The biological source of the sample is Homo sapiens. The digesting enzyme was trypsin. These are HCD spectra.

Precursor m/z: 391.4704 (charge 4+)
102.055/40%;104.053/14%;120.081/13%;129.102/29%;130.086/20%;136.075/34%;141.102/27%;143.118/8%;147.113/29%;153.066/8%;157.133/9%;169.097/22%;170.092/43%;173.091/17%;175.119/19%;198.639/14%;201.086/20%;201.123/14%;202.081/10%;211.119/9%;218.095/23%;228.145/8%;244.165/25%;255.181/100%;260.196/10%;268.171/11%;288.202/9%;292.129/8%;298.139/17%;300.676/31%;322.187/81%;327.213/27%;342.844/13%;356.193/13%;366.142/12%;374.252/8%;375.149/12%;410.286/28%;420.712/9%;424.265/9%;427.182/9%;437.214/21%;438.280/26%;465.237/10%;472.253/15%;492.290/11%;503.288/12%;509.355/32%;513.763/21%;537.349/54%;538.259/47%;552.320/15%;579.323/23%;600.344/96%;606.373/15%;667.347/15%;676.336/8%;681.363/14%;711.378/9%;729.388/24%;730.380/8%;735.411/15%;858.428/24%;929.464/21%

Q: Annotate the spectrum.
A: y1 +K 147.113; y3 +RA 374.252; y4 +E 503.288; y5 +P 600.344; y5^2 300.676; y6 +E 729.388; y7 +E 858.428; y8 +A 929.464; y8^2 465.237; y9^2 +P 513.763; y9^3 342.844; b3 +VAR 327.213; b4 +P 424.265; b5 +L 537.349; y1-H2O 129.102; y1-NH3 130.086; y2-NH3 201.123; y6-H2O 711.378; y6-H2O^2 356.193; y7-H2O^2 420.712; a2 143.118; a5 509.355; internal PAE 298.139; internal PAEE 427.182; internal ARPL 438.280; E immonium 102.055

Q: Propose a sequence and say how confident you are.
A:
- VARPLPAEEPERAK 0.99

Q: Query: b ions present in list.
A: b3, b4 and b5.